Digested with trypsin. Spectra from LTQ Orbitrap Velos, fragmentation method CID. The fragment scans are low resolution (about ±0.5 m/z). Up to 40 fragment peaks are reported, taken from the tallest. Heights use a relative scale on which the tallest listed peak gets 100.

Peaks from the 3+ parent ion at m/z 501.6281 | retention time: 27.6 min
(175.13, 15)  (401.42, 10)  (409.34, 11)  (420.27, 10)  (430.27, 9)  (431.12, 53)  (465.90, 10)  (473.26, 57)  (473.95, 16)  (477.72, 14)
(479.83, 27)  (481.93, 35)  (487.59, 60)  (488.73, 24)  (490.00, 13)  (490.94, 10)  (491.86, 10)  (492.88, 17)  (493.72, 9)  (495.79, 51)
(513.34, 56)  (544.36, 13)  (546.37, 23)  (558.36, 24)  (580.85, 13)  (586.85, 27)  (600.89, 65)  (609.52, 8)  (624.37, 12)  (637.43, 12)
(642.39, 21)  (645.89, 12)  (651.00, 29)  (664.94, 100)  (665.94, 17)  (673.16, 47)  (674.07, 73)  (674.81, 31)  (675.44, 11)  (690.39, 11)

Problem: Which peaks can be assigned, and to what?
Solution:
  175.13 y1
  513.34 y4
  642.39 y5
  473.26 y7²⁺
  580.85 y9²⁺
  430.27 b2
  558.36 b3
  431.12 b5²⁺
  544.36 b7²⁺
  600.89 b8²⁺
  664.94 b9²⁺

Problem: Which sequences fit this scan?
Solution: [+229.1629]-LSQFREPLQR (confidence 0.99)

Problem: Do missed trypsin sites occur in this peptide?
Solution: The sequence shows 1: after R5.

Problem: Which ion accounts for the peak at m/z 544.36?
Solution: The peak at m/z 544.36 belongs to b7²⁺, i.e. the first 7 residues (LSQFREP), charge 2+.

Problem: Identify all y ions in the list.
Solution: y1, y4, y5, y7 and y9.